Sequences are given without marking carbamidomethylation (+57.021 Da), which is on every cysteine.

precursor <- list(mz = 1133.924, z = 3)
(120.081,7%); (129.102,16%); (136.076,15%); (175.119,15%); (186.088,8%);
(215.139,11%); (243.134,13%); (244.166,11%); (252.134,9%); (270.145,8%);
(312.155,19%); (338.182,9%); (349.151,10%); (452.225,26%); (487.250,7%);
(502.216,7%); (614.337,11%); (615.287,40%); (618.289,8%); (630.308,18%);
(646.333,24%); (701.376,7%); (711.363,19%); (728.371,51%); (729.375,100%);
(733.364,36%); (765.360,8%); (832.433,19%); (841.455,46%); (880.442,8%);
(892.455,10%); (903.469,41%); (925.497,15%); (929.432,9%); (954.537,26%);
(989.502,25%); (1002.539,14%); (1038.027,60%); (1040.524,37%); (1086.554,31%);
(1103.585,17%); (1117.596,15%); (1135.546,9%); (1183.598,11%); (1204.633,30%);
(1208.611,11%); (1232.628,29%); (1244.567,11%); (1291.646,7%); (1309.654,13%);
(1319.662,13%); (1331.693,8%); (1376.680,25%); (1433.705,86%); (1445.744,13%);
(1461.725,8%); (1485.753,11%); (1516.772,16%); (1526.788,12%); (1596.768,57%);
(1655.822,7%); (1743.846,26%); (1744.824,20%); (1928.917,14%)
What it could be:
- LKPPFPADVGVFGCPTTVANVETVAVSPTICR - 0.90
Molecular formula: C152H243N39O45S2
Calculated mass: 3398.7367 Da
Matched intensity: 21%
Precursor neutral mass: 3398.750 Da
Labelled peaks: imm(F) at 120.081; y1 at 175.119; y5 at 646.333; y6 at 733.364; y7 at 832.433; y8 at 903.469; y9 at 1002.539; y10-NH3 at 1086.554; y10 at 1103.585; y11 at 1232.628; y12 at 1331.693; y13 at 1445.744; b14 at 1485.753; y14 at 1516.772

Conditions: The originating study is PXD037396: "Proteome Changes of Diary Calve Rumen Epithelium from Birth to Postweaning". Organism of origin: Bos taurus. Sample details: strain: Holstein; material: rumen epithelium. Proteins were proteolysed with trypsin. Instrument: Q Exactive HF; fragmentation: HCD.